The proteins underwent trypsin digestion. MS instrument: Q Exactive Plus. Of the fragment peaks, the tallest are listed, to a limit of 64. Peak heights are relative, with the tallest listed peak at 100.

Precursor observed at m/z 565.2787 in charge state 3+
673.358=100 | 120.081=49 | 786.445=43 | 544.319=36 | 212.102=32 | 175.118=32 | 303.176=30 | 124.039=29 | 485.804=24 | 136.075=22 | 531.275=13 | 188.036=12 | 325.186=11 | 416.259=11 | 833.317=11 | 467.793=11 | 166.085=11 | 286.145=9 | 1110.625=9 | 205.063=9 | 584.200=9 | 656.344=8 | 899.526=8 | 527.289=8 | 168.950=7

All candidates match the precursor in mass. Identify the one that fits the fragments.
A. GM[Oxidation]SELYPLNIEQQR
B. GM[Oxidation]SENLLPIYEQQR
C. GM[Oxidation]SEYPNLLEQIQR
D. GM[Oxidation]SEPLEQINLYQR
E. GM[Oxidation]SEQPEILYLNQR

Choice C, GM[Oxidation]SEYPNLLEQIQR.

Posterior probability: 99%
Peak labels:
y5: 673.358
y6: 786.445
y4: 544.319
internal PN: 212.102
y1: 175.118
y2: 303.176
imm Y: 136.075
internal PNL: 325.186
y3: 416.259
y9: 1110.625
b2: 205.063
b5: 584.200
y7: 899.526
y4-NH3: 527.289